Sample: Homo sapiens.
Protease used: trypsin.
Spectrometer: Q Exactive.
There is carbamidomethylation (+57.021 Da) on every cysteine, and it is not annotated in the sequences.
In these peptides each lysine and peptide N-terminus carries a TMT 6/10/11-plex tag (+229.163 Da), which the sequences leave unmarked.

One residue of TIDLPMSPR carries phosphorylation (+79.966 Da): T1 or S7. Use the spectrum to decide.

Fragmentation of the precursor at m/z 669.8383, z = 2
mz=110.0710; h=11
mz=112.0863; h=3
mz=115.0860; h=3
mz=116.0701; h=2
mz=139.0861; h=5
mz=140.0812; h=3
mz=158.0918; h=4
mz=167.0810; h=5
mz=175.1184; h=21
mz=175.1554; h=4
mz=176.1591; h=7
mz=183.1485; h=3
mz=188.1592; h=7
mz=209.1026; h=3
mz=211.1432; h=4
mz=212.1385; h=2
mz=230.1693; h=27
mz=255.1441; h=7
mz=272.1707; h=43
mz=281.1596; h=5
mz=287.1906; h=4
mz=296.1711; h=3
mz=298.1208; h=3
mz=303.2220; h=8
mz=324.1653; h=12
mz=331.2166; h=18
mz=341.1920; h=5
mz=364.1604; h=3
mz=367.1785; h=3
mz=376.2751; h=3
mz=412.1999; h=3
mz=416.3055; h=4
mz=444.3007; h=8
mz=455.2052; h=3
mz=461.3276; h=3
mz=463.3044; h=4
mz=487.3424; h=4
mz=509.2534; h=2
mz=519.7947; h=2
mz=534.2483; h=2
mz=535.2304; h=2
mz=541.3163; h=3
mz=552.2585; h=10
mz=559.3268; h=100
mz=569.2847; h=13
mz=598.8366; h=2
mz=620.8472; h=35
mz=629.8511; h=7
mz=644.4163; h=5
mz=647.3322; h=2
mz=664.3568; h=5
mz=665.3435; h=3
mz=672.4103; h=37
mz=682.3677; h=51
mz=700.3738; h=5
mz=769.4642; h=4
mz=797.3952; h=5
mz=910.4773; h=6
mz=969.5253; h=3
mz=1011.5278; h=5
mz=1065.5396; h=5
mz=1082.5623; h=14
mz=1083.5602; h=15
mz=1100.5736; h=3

b1 at 331.2166, b3 at 559.3268 and b4 at 672.4103 can be explained by S7 but not by T1. Assigned site S7: TIDLPMS(ph)PR.

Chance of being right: 0.99
Interpreted peaks:
* 175.1184 = y1
* 272.1707 = y2
* 331.2166 = b1
* 444.3007 = b2
* 559.3268 = b3
* 672.4103 = b4
* 769.4642 = b5
* 158.0918 = y1-NH3
* 255.1441 = y2-NH3
* 341.1920 = y3-H3PO4
* 569.2847 = y5-H3PO4
* 682.3677 = y6-H3PO4
* 797.3952 = y7-H3PO4
* 910.4773 = y8-H3PO4
* 541.3163 = b3-H2O
* 969.5253 = b7-H3PO4
* 303.2220 = a1
* 416.3055 = a2
* 644.4163 = a4
* 620.8472 = precursor-H3PO4++
* 183.1485 = int. LP-CO
* 211.1432 = int. LP
* 112.0863 = immonium R-NH3
* 230.1693 = cleaved tag